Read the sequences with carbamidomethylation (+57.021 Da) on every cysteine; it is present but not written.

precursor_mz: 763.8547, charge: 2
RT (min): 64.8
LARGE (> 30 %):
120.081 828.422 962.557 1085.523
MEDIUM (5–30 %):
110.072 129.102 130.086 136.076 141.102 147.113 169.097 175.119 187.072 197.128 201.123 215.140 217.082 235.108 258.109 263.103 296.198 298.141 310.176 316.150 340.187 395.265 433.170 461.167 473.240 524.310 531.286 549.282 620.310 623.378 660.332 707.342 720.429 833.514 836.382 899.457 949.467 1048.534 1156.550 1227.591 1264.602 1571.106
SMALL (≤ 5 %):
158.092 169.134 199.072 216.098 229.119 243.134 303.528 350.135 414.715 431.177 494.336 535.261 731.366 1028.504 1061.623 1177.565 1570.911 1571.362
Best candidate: FDSEVLESFYYK
Confidence: 99%
Modified residues: none
Elemental formula: C73H99N13O23
Calculated mass: 1525.6977 Da
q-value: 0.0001
Precursor neutral mass: 1525.695 Da
Residues the ladder does not order: F1-D2
What each peak is:
  120.081 imm F
  129.102 y1-H2O
  130.086 y1-NH3
  136.076 imm Y
  147.113 y1
  235.108 a2
  263.103 b2
  298.141 int SEV-H2O
  310.176 y2
  316.150 int SEV
  350.135 b3
  431.177 int DSEV
  461.167 b4-H2O
  473.240 y3
  620.310 y4
  707.342 y5
  836.382 y6
  949.467 y7
  1048.534 y8
  1264.602 y10
Another precursor seems to contribute: VPVVVEPIEVAAGEAPAELNER, 3+, precursor 763.41. Ions: y1 175.119, b2 197.128, b3 296.198, b4 395.265, b5 494.336, y4 531.286, b6 623.378, y5 660.332, b7 720.429, y6 731.366, y7 828.422, b8 833.514, y8 899.457, b9 962.557, y9 1028.504, b10 1061.623, y10 1085.523, y12 1227.591

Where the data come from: The specimen is from Schistosoma mansoni. Digestion enzyme: trypsin.